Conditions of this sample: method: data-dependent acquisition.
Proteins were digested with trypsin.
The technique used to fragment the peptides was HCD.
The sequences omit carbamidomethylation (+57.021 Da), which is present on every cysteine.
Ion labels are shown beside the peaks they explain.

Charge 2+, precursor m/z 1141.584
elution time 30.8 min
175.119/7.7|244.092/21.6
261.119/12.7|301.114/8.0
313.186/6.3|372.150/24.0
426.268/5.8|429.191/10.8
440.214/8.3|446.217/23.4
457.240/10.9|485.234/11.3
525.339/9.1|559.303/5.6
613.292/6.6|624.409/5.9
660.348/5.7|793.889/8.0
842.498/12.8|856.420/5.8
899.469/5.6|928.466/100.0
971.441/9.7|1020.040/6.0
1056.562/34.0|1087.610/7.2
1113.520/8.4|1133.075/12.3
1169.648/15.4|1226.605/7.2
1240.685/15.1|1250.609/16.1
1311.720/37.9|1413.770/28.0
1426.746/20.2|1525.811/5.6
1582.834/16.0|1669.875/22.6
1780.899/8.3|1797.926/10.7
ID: no peptide assigned